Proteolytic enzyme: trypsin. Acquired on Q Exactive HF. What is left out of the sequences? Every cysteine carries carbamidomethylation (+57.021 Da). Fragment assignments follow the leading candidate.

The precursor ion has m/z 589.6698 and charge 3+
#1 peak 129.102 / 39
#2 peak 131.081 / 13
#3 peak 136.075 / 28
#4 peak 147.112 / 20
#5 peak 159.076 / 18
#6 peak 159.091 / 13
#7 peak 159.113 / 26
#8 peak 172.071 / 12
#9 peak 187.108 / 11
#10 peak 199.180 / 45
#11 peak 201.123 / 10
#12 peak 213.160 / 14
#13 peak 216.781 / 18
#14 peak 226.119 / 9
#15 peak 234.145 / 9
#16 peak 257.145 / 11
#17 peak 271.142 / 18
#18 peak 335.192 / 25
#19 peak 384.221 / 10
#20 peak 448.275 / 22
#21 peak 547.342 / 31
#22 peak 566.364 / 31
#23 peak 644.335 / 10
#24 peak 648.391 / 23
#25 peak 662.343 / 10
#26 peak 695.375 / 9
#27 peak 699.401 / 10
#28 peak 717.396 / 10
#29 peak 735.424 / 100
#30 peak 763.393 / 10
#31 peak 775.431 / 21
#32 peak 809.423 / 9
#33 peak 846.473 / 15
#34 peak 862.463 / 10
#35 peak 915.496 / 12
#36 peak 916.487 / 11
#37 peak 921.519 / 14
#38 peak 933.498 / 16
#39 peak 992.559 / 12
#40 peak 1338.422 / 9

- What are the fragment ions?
  * 735.42 = y7
* 129.10 = y1-H2O
* 547.34 = y5
* 159.11 = int SV-CO
* 335.19 = y3
* 648.39 = y6
* 448.28 = y4
* 775.43 = b7
* 147.11 = y1
* 159.08 = b2
* 933.50 = b9
* 846.47 = b8
* 213.16 = int VL
* 921.52 = y9
* 131.08 = a2
* 915.50 = b9-H2O
* 992.56 = y10
* 916.49 = b9-NH3
* 187.11 = int SV
* 201.12 = int SL
* 644.34 = b6-H2O
* 662.34 = b6
* 234.15 = y2

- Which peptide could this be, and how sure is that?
  ASLDKFLASVSTVLTSK
Assignment confidence: 0.99
Other contenders: -